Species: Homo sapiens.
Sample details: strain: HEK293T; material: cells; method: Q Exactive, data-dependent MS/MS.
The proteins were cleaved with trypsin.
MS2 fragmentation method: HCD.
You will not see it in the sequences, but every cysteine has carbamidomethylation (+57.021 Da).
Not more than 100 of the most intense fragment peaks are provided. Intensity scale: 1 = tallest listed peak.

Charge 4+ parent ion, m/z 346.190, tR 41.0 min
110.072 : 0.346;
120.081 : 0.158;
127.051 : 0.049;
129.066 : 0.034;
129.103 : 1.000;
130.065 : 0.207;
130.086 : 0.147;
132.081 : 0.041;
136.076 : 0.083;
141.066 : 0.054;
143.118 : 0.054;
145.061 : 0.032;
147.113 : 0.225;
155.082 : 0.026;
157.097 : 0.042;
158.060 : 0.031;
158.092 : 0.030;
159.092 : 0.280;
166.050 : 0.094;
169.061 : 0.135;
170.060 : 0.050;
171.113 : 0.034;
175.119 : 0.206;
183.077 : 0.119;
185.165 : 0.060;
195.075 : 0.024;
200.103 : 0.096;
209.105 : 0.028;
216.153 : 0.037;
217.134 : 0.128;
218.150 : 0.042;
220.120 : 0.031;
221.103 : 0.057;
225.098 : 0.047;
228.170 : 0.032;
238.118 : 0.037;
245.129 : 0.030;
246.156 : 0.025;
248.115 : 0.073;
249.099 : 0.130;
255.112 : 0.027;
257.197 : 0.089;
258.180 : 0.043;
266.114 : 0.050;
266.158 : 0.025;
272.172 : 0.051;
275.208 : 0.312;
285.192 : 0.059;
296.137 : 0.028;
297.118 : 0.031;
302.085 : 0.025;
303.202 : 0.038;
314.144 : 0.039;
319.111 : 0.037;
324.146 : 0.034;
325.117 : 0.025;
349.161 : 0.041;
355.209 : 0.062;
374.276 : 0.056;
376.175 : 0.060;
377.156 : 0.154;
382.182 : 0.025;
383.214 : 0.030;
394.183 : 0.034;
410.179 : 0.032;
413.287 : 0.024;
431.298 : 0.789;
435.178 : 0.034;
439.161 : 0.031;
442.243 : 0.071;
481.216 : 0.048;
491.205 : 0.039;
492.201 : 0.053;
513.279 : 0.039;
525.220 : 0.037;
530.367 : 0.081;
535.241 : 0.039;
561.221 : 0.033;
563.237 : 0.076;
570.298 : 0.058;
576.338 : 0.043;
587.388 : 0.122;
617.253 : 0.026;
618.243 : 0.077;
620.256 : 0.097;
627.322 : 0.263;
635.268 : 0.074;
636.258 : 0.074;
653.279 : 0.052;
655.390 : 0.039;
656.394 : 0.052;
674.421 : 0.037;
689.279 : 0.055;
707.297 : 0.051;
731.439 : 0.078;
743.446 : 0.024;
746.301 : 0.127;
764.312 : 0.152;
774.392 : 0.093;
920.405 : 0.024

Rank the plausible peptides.
- AQQHWGSGVGVKK (high, 99%)

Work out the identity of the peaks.
129.103 = y1-H2O+ | 431.298 = y4+ | 110.072 = imm(H) | 275.208 = y2+ | 159.092 = imm(W) | 147.113 = y1+ | 130.086 = y1-NH3+ | 587.388 = y6+ | 183.077 = b2-NH3+ | 200.103 = b2+ | 257.197 = y2-H2O+ | 530.367 = y5+ | 731.439 = y8+ | 285.192 = GVK internal | 374.276 = y3+ | 258.180 = y2-NH3+ | 216.153 = y4++ | 674.421 = y7+ | 394.183 = QQH internal | 413.287 = y4-H2O+